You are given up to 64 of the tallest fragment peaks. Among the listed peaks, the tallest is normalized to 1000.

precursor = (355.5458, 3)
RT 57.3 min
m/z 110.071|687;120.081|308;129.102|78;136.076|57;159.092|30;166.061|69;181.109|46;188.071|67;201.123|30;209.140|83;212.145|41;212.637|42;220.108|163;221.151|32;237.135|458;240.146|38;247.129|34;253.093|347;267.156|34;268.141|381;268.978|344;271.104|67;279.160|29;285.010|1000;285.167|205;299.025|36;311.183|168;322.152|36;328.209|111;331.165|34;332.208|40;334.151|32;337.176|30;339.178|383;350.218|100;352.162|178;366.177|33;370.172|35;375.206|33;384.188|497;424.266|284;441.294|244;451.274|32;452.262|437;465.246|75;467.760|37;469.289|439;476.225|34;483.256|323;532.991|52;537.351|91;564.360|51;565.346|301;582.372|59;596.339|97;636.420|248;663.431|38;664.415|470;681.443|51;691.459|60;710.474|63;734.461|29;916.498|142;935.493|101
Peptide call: QRALLVHDL, 99%
Mods: none
Molecular formula: C47H81N15O13
Mass error: +1.6 ppm
From protein: Golgi-specific brefeldin A-resistance guanine nucleotide exchange factor 1 (GBF1, Q92538)
Location: 1570-1578
Organism: Homo sapiens
Observed mass: 1063.616 Da
Stretches of unproven order: Q1-R2, A3-L4, D8-L9
Peaks accounted for: immonium H 110.071, y3 384.188, b6-NH3 664.415, int(VH) 237.135, b4 469.289, b4-NH3 452.262, b3-NH3 339.178, b2-NH3 268.141, int(HD) 253.093, y4 483.256, b5-NH3 565.346, a4 441.294, b2 285.167, int(VHD) 352.162, b8-NH3 916.498, a3 328.209, int(LVH) 350.218, y5 596.339, int(VH-CO) 209.140, y4-H2O 465.246, b5 582.372, b6 681.443, b5-H2O 564.360, b6-H2O 663.431, b2-H2O 267.156, y2 247.129, y3-H2O 366.177, b4-H2O 451.274

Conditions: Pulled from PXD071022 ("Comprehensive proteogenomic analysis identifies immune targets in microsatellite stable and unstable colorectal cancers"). The biological material was derived from Homo sapiens. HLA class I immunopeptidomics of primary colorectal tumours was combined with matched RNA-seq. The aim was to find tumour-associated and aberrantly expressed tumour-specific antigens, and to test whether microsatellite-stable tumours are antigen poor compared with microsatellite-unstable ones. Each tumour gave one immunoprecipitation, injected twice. Sample conditions: material: primary tumor tissue (colon); clinical group: colorectal adenocarcinoma; extract: HLA class I peptides (W6/32 immunoprecipitation). Note that the peptides were measured with no protease digestion. The measurements were made on Orbitrap Ascend.